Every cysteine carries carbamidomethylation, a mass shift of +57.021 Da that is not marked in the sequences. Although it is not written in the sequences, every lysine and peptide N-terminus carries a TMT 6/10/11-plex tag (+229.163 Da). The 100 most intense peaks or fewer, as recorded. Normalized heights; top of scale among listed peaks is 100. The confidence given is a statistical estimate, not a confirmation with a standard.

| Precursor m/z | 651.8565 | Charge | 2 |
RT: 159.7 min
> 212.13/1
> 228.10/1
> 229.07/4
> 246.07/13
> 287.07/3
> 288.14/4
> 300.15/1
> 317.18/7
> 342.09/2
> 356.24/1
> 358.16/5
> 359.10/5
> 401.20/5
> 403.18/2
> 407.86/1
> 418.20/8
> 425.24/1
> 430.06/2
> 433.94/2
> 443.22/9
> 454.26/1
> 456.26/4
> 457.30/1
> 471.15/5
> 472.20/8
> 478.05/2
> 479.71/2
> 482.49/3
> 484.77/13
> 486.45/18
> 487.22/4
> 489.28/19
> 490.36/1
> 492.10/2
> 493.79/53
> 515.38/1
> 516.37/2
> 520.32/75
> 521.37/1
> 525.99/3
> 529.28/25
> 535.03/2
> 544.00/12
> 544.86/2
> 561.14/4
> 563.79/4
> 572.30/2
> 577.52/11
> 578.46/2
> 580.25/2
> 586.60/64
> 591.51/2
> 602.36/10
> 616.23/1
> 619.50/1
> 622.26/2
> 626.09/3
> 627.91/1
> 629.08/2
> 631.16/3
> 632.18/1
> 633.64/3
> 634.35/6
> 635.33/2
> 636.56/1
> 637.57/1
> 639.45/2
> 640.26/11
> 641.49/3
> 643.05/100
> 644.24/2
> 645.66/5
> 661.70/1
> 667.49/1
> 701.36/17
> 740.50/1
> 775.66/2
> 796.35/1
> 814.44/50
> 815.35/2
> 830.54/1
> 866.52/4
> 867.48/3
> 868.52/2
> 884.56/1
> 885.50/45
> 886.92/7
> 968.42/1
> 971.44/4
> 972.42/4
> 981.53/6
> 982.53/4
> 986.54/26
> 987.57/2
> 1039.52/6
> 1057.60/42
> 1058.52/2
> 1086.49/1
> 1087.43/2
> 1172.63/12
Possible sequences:
  QEDVIATANL (confidence 99%)
Mods: only the fixed ones
Calculated monoisotopic mass: 1301.7030 Da
Error: -3.5 ppm
Matched intensity: 44%
Peptide ends: one end was not made by the enzyme
Peak assignments:
mz,ion
229.07,y2-NH3+
246.07,y2+
317.18,y3+
358.16,b1+
401.20,y4-NH3+
418.20,y4+
472.20,y5-NH3+
489.28,y5+
490.36,y5+ 13C
602.36,y6+ or b3+
643.05,prec-H2O++
701.36,b4+ or y7+
814.44,b5+
815.35,b5+ 13C
885.50,b6+
986.54,b7+
987.57,b7+ 13C
1039.52,b8-H2O+
1057.60,b8+
1058.52,b8+ 13C

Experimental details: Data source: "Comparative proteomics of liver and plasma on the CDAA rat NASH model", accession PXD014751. This one is from Rattus norvegicus. Recorded for this sample: strain: Han Wistar (RjHan:WI); time: 12 weeks on diet; diet: CDAA and CSAA animals mixed in one TMT plex. The protease used was trypsin. MS2 spectra: CID, acquired on Orbitrap Fusion Lumos. Fragment m/z values are accurate only to about 0.5.